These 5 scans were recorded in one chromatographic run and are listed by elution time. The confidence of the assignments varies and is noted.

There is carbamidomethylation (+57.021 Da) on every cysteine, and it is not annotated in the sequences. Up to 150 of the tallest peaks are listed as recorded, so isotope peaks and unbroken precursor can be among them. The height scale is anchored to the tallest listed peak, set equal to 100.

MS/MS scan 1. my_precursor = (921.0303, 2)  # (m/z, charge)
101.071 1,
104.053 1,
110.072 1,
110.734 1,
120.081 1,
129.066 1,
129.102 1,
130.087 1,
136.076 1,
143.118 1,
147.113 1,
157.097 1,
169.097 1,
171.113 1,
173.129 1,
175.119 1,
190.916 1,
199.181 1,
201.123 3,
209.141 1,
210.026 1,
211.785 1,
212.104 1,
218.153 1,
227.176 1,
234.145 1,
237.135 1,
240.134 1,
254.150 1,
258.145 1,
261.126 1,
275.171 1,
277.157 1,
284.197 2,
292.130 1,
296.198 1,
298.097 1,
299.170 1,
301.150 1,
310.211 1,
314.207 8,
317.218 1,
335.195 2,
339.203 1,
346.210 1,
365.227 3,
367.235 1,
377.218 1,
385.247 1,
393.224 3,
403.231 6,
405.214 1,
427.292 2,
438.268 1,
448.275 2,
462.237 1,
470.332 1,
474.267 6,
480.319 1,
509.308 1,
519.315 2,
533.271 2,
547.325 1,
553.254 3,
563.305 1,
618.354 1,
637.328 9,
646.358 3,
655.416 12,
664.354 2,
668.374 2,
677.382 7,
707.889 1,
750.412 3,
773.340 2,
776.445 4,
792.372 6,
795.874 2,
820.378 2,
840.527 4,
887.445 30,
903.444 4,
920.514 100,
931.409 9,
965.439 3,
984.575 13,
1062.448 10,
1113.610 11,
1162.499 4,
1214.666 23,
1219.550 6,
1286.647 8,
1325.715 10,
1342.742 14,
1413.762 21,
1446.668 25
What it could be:
1. SLLLAQTEGSGKPAAVVAK at M+1 [high, 99%]
Modifications: none
Formula: C81H142N22O26
Calculated monoisotopic mass: 1839.0466 Da
Bonds covered: 13 of 18
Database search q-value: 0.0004
Assigned peaks:
  147.11 y1+
  218.15 y2+
  317.22 y3+
  655.42 y7+
  840.53 y9+
  984.58 y11+
  1113.61 y12+
  1214.67 y13+
  1342.74 y14+
  1413.76 y15+
  201.12 b2+
  314.21 b3+
  427.29 b4+
  677.38 b14++
  129.10 y1-H2O+
  130.09 y1-NH3+
  1325.72 y14-NH3+
  296.20 b3-H2O+
  480.32 b5-H2O+
  668.37 b14-H2O++
  173.13 a2+
  143.12 internal-AV-CO
  169.10 internal-PA
  171.11 internal-AV
  199.18 internal-LL-CO
  227.18 internal-LL
  240.13 internal-PAA
  301.15 internal-AQT
  339.20 internal-PAAV
  438.27 internal-PAAVV
  509.31 internal-PAAVVA
  101.07 immonium Q

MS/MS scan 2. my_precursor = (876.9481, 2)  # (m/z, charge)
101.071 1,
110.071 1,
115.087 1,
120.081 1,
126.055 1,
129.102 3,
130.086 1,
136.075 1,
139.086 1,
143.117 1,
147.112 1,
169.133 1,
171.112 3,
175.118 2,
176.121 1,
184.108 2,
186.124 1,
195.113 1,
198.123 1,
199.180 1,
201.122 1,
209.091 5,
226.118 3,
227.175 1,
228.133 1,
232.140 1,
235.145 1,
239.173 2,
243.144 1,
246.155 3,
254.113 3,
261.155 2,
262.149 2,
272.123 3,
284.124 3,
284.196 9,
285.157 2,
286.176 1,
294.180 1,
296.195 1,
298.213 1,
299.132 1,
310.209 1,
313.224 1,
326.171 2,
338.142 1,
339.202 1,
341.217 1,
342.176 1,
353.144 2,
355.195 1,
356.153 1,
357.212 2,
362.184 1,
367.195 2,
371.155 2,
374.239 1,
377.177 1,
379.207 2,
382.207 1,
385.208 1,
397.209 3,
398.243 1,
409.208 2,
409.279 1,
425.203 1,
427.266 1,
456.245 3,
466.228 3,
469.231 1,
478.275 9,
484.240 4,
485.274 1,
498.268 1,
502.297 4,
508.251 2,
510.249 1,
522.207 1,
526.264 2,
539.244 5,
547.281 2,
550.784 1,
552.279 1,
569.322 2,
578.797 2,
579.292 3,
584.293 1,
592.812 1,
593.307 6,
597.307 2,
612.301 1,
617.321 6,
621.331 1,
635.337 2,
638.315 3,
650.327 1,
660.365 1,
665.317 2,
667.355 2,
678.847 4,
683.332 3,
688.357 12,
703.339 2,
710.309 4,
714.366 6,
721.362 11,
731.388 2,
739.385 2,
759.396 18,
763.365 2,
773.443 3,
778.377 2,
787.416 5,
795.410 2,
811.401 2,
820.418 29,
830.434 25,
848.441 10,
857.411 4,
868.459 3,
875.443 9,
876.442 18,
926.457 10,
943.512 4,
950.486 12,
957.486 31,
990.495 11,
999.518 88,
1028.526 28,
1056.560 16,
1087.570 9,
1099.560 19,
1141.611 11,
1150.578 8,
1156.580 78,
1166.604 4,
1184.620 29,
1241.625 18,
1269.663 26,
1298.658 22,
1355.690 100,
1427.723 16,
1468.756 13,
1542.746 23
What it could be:
1. LPDASLGAAHVQDVFGR [medium, 75%]
Assigned peaks:
  175.12 y1+
  232.14 y2+
  379.21 y3+
  478.28 y4+
  593.31 y5+
  721.36 y6+
  820.42 y7+
  957.49 y8+
  1028.53 y9+
  1099.56 y10+
  1156.58 y11+
  578.80 y11++
  1269.66 y12+
  635.34 y12++
  678.85 y13++
  1427.72 y14+
  714.37 y14++
  1542.75 y15+
  326.17 b3+
  397.21 b4+
  484.24 b5+
  638.32 b13++
  362.18 y3-NH3+
  703.34 y6-H2O+
  763.37 y15-NH3++
  811.40 y16-H2O++
  466.23 b5-H2O+
  456.25 a5+
  284.12 internal-PDA
  371.16 internal-PDAS
  101.07 immonium Q
  110.07 immonium H
  120.08 immonium F
  176.12 y1+ iso1

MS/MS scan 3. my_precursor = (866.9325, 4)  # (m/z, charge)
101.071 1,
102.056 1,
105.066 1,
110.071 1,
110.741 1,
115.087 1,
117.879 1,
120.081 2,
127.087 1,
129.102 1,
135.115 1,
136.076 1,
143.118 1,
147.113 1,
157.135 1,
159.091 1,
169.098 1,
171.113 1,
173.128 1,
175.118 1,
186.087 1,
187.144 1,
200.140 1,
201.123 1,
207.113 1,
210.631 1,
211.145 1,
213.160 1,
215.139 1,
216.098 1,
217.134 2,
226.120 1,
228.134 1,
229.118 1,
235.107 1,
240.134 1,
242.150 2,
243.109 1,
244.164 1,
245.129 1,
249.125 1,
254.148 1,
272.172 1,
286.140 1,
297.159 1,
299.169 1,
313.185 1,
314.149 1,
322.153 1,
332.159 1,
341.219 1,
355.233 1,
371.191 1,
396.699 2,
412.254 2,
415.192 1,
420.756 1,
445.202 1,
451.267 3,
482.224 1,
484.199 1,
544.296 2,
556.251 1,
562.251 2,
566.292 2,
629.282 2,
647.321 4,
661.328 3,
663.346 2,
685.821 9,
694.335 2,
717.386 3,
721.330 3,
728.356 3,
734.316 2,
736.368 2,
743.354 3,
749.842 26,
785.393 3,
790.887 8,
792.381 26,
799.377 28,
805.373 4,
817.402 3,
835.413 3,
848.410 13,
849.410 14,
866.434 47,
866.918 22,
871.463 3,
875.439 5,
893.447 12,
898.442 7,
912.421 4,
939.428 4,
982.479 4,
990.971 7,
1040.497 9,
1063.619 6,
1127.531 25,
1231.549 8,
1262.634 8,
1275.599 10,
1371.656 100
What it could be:
1. TSTHQNKN[Deamidated]GGSSGLQVVVQGIPFSFTPEDLYR [medium, 75%]
2. TSTHQN[Deamidated]KNGGSSGLQVVVQGIPFSFTPEDLYR [very low, 10%]
Too few site-determining ions to place the modification firmly.
Assigned peaks, taking the likeliest candidate:
  175.12 y1+
  451.27 y3+
  566.29 y4+
  792.38 y6+
  396.70 y6++
  893.45 y7+
  1040.50 y8+
  1127.53 y9+
  1371.66 y11+
  835.41 y14++
  912.42 b8+
  629.28 b13++
  685.82 b14++
  749.84 b15++
  799.38 b16++
  898.44 b18++
  990.97 b20++
  875.44 y7-H2O+
  982.48 b20-NH3++
  143.12 internal-GL-CO
  171.11 internal-GL
  186.09 internal-QG
  200.14 internal-QV-CO
  201.12 internal-DL-CO
  207.11 internal-FS-CO
  211.15 internal-IP
  217.13 internal-PF-CO
  228.13 internal-QV
  229.12 internal-DL
  235.11 internal-FS
  242.15 internal-LQ
  243.11 internal-QN
  245.13 internal-PF
  249.13 internal-FT
  299.17 internal-GLQ
  314.15 internal-PFS-H2O
  332.16 internal-PFS
  341.22 internal-LQV
  415.19 internal-NKN[Deamidated]G
  101.07 immonium Q
  102.06 immonium E
  110.07 immonium H
  120.08 immonium F
  136.08 immonium Y

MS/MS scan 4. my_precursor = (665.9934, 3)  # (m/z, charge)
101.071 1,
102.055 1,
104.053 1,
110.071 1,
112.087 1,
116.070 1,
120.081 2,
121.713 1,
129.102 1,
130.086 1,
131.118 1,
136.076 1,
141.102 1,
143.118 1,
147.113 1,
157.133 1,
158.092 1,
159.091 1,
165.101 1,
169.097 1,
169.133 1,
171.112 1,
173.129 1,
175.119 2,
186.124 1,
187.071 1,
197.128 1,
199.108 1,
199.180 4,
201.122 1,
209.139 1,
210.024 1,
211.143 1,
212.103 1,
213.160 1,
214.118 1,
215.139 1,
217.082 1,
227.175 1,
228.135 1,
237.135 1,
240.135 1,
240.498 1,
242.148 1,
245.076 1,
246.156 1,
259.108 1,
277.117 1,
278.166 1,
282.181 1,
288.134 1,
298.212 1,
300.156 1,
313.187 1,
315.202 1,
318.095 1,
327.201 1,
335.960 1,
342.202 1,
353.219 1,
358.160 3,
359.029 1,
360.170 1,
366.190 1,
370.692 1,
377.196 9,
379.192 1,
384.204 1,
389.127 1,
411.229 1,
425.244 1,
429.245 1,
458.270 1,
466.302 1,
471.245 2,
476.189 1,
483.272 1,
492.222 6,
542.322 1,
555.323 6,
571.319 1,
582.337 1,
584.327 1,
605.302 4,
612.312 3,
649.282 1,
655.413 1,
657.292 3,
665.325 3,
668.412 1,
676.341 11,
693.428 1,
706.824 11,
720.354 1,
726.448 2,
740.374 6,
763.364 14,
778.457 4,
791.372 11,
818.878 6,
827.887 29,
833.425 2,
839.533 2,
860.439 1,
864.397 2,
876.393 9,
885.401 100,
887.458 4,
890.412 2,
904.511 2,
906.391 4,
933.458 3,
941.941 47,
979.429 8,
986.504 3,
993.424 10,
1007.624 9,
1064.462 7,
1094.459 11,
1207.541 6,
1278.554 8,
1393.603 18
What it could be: unassigned

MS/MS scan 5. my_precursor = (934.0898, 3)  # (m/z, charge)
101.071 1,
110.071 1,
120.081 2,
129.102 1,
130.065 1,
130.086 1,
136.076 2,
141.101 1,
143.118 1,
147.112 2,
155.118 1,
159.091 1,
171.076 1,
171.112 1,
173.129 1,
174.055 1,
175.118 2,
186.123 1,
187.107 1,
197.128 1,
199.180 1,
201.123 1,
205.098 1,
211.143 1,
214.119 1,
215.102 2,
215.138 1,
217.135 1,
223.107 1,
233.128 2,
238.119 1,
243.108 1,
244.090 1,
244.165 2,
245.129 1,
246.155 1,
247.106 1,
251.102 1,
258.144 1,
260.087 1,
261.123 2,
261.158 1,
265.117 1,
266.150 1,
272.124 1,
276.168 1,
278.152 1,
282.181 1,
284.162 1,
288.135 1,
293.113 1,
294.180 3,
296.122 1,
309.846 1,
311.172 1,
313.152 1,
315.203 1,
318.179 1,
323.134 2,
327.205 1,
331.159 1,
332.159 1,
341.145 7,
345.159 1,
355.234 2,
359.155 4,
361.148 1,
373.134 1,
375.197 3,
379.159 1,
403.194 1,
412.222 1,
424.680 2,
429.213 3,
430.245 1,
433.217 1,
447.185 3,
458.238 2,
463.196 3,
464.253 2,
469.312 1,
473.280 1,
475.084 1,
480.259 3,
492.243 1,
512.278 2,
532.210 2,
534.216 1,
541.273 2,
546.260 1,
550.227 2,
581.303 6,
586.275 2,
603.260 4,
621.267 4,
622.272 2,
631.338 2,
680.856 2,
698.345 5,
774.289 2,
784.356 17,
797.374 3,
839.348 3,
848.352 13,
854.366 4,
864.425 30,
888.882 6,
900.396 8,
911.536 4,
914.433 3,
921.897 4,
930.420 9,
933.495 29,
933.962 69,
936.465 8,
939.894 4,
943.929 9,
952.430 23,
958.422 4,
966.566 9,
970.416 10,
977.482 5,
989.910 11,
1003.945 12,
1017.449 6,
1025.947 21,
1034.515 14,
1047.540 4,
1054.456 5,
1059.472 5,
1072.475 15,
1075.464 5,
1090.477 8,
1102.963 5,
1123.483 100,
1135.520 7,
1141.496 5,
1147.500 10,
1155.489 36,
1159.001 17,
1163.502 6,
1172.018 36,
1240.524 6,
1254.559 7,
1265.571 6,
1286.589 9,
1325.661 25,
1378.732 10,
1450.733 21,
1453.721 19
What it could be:
1. VDGSVYEFPVNQTFNENQITWFK, carrying a potassium ion in place of a proton (+37.956 Da) at an undetermined site [fairly high, 90%]
Assigned peaks:
  147.11 y1+
  294.18 y2+
  480.26 y3+
  581.30 y4+
  797.37 y12++
  854.37 y13++
  952.43 y15++
  1090.48 y17++
  1172.02 y18++
  215.10 b2+
  272.12 b3+
  359.16 b4+
  129.10 y1-H2O+
  130.09 y1-NH3+
  276.17 y2-H2O+
  943.93 y15-NH3++
  1017.45 y16-NH3++
  1163.50 y18-NH3++
  341.15 b4-H2O+
  187.11 a2+
  331.16 a4+
  101.07 immonium Q
  120.08 immonium F
  136.08 immonium Y
  159.09 immonium W

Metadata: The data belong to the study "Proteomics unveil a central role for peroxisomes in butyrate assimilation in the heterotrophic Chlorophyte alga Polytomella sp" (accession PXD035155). The sample under study is from Polytomella sp. SAG 198.80. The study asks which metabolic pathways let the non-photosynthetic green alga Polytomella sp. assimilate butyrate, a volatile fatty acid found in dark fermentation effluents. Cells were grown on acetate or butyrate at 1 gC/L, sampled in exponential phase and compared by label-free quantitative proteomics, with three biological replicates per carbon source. Protease: trypsin. Acquired on Q Exactive HF.